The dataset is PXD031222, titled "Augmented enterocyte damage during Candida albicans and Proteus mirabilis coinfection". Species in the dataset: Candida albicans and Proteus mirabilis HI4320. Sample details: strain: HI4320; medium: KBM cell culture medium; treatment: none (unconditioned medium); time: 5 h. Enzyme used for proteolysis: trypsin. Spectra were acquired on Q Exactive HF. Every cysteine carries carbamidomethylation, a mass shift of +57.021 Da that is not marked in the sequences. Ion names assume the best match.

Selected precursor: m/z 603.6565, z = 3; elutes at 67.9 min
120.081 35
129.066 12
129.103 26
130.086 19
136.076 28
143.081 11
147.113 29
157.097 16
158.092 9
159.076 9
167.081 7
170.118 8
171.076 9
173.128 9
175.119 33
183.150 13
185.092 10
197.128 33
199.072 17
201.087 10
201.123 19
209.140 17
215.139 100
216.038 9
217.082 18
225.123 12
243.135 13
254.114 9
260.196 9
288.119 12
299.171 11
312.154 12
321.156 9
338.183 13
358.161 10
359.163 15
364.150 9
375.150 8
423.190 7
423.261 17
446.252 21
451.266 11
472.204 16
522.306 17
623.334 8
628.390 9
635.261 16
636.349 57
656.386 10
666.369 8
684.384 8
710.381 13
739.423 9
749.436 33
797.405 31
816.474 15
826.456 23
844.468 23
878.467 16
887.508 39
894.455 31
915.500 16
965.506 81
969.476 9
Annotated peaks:
mz,ion
120.08,immonium F
129.10,y1-H2O
130.09,y1-NH3
136.08,immonium Y
143.08,b2
147.11,y1
260.20,y2
288.12,SAE internal
364.15,AEY internal
375.15,SSAE internal
423.26,y3
446.25,b4
472.20,PSSAE internal
623.33,y5
628.39,a6
656.39,b6
710.38,y6
739.42,b7-H2O
797.41,y7
816.47,a8
826.46,b8-H2O
844.47,b8
887.51,a9
894.46,y8
915.50,b9
965.51,y9
Best candidate: AAFRPLTSAPSSAEYLK
Match confidence: almost certain
Modified residues: none | Calculated mass: 1807.9468 Da | Share of listed intensity explained: 46% | Source protein: L-threonine dehydratase (ilvA, B4F1U4) | Location: 2-18 | Species: Proteus mirabilis | Order taken from the database: F3-R4, P5-L6, T7-S8, A13-E14